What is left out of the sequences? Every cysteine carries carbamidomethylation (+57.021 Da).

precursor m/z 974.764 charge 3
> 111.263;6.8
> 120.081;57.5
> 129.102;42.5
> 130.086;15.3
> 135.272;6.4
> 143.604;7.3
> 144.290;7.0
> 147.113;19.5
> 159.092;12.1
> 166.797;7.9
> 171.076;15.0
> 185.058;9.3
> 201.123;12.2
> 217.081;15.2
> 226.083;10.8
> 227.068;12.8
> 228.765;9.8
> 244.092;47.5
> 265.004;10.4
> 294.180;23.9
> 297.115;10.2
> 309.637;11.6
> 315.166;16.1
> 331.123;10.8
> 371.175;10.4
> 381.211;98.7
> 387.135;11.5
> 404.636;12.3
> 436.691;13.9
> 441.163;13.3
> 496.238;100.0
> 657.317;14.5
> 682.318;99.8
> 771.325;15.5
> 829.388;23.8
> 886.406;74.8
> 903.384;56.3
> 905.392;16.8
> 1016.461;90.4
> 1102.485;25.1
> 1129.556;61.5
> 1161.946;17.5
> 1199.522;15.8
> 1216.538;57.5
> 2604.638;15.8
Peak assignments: y1 +K = 147.11, y2 +F = 294.18, y3 +S = 381.21, y4 +D = 496.24, y5 +W = 682.32, y6 +F = 829.39, y7 +G = 886.41, y9 +ES = 1102.49, y10 +N = 1216.54, b3 +KAD = 315.17, b8 = 903.38, b9 +L = 1016.46, b10 +L = 1129.56, y1-H2O = 129.10, y1-NH3 = 130.09, b7-NH3 = 771.33, internal-LS = 201.12, internal-SE = 217.08, internal-NE-H2O = 226.08, internal-NE = 244.09, internal-SEN = 331.12, F immonium = 120.08, W immonium = 159.09
Sequence: KADMVNEDLLSDGTSENESGFWDSFK via the M+1 peak
Conf.: 0.90
Chemical formula: C125H185N31O48S; Calculated mass: 2920.2709 Da; Explained intensity: 79%; Bond coverage: 13 of 25; Source protein: UDP-glucose:glycoprotein glucosyltransferase 1 (UGGT1, Q9NYU2); Organism: Homo sapiens; Precursor neutral mass: 2921.270 Da (M+1 peak); Order not shown by the fragments: K1-D3, M4-D8, S11-E16, E18-S19

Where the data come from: Organism: Homo sapiens. Protease used: trypsin. The peptide ions were fragmented by HCD.